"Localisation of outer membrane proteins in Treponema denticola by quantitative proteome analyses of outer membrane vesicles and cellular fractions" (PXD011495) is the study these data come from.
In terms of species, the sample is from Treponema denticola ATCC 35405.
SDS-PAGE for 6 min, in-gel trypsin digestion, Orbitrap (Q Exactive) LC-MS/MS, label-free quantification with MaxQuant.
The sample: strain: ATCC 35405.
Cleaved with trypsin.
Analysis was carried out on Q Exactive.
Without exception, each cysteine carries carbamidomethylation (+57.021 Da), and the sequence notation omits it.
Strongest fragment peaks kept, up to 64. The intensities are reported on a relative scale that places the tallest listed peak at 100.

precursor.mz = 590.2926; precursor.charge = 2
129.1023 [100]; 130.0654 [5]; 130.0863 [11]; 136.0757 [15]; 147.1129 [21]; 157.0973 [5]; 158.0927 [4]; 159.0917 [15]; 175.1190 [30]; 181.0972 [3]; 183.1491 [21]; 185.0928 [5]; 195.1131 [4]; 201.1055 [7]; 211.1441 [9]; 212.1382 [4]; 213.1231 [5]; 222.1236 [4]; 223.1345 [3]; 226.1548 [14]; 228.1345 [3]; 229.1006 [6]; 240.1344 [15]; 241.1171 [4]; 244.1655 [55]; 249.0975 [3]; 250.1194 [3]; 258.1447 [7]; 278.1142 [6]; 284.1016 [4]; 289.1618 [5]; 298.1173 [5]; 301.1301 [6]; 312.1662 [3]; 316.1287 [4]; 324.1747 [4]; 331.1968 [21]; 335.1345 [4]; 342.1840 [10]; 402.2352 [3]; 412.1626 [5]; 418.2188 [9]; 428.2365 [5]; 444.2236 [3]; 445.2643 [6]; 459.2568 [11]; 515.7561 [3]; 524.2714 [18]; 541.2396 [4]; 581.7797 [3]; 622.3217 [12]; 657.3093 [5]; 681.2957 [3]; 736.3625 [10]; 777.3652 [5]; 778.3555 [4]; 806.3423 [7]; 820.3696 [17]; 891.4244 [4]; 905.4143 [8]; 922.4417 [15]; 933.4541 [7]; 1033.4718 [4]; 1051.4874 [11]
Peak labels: y1 147.1129; y2 244.1655; y3 331.1968; y4 402.2352; y5 459.2568; y6 622.3217; y7 736.3625; y8 922.4417; y9 1051.4874; b2 258.1447; b3 444.2236; b6 778.3555; b9 1033.4718; y1-H2O 129.1023; y1-NH3 130.0863; y2-H2O 226.1548; y8-NH3 905.4143; b2-H2O 240.1344; b2-NH3 241.1171; b4-NH3 541.2396; precursor-NH3^2 581.7797; int NYG 335.1345; imm Y 136.0757; imm W 159.0917
Best candidate: KEWNYGASPK [99%]
Chemical formula: C54H78N14O16; Calculated mass: 1178.5720 Da; Explained intensity: 58%; Neutral mass: 1178.571 Da